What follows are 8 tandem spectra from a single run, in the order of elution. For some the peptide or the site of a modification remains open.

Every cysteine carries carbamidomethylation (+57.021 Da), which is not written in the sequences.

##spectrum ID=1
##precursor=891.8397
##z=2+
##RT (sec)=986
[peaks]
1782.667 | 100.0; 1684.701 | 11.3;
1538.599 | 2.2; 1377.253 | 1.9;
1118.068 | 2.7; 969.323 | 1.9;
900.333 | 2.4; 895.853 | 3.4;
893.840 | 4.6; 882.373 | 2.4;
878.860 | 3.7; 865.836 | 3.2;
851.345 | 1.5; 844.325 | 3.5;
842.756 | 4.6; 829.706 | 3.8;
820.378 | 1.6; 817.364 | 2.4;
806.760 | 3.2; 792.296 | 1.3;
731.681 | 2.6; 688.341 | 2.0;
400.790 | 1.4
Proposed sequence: no peptide assigned

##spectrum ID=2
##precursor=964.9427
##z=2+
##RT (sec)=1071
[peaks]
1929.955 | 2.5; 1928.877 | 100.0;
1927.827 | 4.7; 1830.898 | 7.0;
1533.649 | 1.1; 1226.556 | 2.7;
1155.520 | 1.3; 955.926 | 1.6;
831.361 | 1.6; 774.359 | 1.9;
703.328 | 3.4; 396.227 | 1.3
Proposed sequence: none found

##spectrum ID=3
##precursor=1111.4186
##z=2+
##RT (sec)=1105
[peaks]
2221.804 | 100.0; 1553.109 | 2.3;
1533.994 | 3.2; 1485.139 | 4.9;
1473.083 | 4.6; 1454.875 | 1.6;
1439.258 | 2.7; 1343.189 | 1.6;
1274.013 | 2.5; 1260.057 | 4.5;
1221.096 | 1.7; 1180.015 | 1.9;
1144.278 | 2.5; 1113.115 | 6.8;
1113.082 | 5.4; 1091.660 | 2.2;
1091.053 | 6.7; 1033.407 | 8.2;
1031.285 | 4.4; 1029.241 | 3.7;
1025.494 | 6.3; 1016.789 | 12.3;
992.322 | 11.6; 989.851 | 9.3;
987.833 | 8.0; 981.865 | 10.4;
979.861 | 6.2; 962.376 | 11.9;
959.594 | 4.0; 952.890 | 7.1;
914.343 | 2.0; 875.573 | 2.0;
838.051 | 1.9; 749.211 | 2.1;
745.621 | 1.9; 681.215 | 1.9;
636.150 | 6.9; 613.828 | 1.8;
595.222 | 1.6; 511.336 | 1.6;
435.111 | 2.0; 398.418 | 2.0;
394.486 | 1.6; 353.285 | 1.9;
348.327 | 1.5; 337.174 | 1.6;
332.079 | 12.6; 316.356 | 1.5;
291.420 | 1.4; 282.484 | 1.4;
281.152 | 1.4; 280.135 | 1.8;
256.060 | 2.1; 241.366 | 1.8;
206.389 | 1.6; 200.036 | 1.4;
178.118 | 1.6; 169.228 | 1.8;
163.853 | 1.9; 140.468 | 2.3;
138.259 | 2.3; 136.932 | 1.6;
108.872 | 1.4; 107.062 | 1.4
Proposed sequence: not identified

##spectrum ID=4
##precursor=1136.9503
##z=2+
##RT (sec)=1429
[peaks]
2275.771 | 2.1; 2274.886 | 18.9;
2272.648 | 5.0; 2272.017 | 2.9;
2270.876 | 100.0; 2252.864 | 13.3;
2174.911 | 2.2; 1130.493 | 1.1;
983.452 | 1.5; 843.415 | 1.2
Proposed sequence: unknown

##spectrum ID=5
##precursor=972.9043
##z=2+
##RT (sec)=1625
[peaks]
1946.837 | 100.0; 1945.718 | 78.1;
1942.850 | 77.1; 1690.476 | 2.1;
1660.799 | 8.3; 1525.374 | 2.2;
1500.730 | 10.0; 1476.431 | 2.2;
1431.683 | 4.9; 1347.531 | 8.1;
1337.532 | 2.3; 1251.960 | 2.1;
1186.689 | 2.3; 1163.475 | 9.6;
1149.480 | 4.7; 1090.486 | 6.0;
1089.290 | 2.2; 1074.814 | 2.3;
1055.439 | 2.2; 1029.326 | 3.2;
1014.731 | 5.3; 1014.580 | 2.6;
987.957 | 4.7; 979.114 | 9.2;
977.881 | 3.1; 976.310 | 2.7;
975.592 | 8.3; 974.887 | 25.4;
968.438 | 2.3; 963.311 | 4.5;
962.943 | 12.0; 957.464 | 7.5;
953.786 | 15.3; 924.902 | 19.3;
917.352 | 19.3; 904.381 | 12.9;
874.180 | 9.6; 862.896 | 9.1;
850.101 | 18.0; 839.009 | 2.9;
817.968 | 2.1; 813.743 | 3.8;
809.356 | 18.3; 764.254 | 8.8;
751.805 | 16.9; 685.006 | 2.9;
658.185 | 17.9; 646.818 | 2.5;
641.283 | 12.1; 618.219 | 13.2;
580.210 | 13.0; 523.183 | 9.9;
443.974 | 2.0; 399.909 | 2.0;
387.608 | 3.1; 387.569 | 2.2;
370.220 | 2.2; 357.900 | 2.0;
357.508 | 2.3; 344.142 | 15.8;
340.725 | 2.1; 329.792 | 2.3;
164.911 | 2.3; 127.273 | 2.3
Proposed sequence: no reliable match

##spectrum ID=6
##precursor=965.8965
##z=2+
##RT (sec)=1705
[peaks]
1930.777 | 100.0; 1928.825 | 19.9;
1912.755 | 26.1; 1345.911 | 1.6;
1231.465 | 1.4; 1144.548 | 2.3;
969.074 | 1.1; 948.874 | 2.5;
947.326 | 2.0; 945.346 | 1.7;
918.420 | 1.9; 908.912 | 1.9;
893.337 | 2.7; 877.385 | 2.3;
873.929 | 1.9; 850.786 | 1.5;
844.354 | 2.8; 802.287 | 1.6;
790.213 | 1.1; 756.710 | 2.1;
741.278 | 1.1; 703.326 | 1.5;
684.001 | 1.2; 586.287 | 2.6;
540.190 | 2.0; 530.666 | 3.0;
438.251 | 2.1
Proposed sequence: unassigned

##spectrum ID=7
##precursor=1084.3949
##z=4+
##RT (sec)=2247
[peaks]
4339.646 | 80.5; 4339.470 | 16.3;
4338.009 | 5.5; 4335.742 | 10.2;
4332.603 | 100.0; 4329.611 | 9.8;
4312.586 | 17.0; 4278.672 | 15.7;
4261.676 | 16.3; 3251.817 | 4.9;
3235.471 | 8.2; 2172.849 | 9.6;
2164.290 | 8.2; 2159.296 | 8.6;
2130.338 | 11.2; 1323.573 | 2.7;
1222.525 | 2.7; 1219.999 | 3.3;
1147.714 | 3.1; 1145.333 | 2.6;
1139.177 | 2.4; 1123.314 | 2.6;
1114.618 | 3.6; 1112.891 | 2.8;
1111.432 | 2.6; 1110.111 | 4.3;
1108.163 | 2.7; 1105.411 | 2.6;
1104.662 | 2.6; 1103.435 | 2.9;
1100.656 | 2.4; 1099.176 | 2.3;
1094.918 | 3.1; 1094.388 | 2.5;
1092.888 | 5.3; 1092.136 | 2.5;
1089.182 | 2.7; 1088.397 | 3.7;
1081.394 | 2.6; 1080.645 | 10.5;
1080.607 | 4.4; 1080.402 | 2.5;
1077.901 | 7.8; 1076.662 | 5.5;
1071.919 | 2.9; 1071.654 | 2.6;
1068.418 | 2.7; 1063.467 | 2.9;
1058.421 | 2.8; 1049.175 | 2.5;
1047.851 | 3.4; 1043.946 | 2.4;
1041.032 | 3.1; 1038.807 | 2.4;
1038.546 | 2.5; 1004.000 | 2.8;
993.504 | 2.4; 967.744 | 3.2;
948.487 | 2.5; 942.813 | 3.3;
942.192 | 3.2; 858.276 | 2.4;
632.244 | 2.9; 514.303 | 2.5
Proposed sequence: no reliable match

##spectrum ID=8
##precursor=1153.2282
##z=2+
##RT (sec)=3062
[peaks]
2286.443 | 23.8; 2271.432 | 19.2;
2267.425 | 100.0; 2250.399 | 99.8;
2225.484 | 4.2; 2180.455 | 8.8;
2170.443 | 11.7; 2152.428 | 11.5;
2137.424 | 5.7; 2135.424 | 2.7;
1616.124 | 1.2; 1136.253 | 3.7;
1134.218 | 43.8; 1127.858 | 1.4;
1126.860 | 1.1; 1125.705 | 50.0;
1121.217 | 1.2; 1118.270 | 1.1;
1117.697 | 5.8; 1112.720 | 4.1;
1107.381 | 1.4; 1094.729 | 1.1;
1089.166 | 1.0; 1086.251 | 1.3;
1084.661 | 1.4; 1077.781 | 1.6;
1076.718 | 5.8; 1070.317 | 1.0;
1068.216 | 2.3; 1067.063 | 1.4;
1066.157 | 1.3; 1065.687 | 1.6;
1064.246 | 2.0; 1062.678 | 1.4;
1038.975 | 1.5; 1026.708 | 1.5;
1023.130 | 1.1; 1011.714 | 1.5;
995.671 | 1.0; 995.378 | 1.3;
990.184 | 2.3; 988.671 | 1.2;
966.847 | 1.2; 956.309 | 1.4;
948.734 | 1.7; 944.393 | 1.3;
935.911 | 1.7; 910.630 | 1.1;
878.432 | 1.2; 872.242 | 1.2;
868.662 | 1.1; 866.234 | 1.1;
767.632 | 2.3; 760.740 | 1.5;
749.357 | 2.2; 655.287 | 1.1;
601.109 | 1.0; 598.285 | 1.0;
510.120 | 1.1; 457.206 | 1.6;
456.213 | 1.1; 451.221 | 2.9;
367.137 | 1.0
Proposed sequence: not identified

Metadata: In terms of species, the sample is from Homo sapiens. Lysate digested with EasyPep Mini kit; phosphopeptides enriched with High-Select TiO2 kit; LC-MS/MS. Proteolytic enzyme: trypsin.